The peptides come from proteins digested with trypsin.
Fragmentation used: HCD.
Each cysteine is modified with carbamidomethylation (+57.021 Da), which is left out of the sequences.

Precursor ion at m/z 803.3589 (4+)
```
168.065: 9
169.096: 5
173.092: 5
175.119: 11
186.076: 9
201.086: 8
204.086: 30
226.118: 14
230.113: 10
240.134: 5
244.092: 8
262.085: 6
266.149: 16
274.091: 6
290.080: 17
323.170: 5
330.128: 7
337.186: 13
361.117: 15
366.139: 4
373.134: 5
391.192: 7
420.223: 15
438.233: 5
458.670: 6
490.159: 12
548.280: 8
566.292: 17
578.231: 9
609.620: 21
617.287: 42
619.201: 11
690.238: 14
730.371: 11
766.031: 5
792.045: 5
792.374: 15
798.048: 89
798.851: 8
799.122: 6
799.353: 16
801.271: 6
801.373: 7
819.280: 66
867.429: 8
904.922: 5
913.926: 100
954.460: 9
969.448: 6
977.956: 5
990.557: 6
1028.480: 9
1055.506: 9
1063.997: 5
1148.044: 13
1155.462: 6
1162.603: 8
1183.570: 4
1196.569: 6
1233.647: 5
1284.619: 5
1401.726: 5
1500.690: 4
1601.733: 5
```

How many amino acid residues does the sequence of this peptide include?
Length: 29 residues.

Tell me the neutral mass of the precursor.
Neutral mass: 3209.406 Da; formula: (m/z − 1.00728) × 4.

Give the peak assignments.
y1 at 175.119, y3 at 391.192, y5 at 617.287, y6 at 730.371, y7 at 867.429, y8 at 954.460, y9 at 1055.506, y10 at 1183.570, y11 at 1284.619, y13 at 1500.690, y14 at 1601.733, y14^2 at 801.373, y16^2 at 913.926, y16^3 at 609.620, y17^2 at 977.956, y18^2 at 1028.480, y19^2 at 1063.997, y21^2 at 1148.044, y22^2 at 1196.569, y22^3 at 798.048, b2 at 290.080, b3 at 361.117, b4 at 490.159, b5 at 619.201, b6 at 690.238, b7 at 819.280, b11 at 1155.462, y16-18^2 at 904.922, y17-17^2 at 969.448, b7-18 at 801.271, a2 at 262.085, parent-18^4 at 798.851, int(PA) at 169.096, int(AT) at 173.092, int(EA) at 201.086, int(QP) at 226.118, int(TQ) at 230.113, int(PAA) at 240.134, int(PPA) at 266.149, int(EAE) at 330.128, int(PPAA) at 337.186, int(PPAAT) at 438.233, int(PPAATQ) at 566.292

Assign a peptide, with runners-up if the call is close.
CEAEEAEPPAATQPQTSETQTSHLPESER
P(correct): 99%
Competing matches: -

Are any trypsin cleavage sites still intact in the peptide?
No site was missed.

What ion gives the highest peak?
Peak m/z 913.926 -> y16^2: the last 16 residues (PQTSETQTSHLPESER), charge 2+.

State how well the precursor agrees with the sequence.
Error in ppm: +0.3 (calculated m/z 803.3586).